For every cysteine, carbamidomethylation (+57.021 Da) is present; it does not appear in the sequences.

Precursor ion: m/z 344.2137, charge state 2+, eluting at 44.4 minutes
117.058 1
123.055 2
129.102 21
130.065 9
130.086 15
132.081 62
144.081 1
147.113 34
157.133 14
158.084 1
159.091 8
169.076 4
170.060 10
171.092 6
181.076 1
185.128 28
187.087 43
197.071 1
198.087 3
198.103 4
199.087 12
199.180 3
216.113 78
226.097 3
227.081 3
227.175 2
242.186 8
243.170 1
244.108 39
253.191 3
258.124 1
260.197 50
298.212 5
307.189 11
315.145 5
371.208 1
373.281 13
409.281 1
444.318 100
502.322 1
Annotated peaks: 129.102 -> y1-H2O, 130.086 -> y1-NH3, 147.113 -> y1, 157.133 -> internal-AL-CO, 159.091 -> imm. W, 185.128 -> internal-AL, 199.180 -> internal-LL-CO, 216.113 -> a2, 226.097 -> b2-H2O, 227.175 -> internal-LL, 242.186 -> y2-H2O, 243.170 -> y2-NH3, 244.108 -> b2, 258.124 -> internal-WA, 260.197 -> y2, 298.212 -> internal-ALL, 307.189 -> y5-NH3²⁺, 315.145 -> b3, 371.208 -> internal-WAL, 373.281 -> y3, 444.318 -> y4
Candidate: GWALLK
Estimated confidence: 0.75
Not ruled out: GWAIIK (prob. 0.15)
Neutral mass: 686.413 Da

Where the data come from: Source species: Homo sapiens. Precursor fragmentation: HCD.